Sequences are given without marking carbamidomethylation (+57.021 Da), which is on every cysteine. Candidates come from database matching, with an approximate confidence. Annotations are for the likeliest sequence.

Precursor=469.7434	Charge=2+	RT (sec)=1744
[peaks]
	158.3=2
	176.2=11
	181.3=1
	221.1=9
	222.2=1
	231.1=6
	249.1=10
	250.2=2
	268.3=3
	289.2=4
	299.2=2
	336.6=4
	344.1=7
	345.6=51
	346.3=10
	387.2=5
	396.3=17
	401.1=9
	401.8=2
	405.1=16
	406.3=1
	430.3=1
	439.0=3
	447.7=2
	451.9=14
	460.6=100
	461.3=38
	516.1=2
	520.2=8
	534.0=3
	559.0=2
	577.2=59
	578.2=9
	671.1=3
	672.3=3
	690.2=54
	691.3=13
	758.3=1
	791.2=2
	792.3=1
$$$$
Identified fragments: 268.3 [y(2) +SR(+6)]; 405.1 [y(3) +H]; 520.2 [y(4) +D]; 577.2 [y(5) +G]; 289.2 [y(5)²⁺]; 690.2 [y(6) +I]; 345.6 [y(6)²⁺]; 791.2 [y(7) +T]; 396.3 [y(7)²⁺]; 249.1 [b(2) +FT]; 534.0 [b(5) +IGD]; 671.1 [b(6) +H]; 758.3 [b(7) +S]; 231.1 [b(2)-H2O]; 344.1 [b(3)-H2O]; 401.1 [b(4)-H2O]; 221.1 [a(2)]; 460.6 [prec-H2O²⁺]; 406.3 [y(3) M+1]; 578.2 [y(5) M+1]; 691.3 [y(6) M+1]; 792.3 [y(7) M+1]
Top hit: FTIGDHSR(+6)
Estimated confidence: confident, 99%
Modified residues: a heavy SILAC label on R8 | Theoretical neutral mass: 937.4713 Da | Error: +1.0 ppm | Share of listed intensity explained: 79% | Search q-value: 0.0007 | Neutral mass: 937.472 Da

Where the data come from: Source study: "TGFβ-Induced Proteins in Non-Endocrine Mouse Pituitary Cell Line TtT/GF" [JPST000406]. This one is from Mus musculus. The sample: strain: TtT/GF; material: cultured cells; silac mix: vehicle (light) and TGFβ (heavy); fraction: fraction 15. The digest was prepared with trypsin. Mass spectrometer used: LTQ Orbitrap. Fragment tolerance: 0.5 m/z.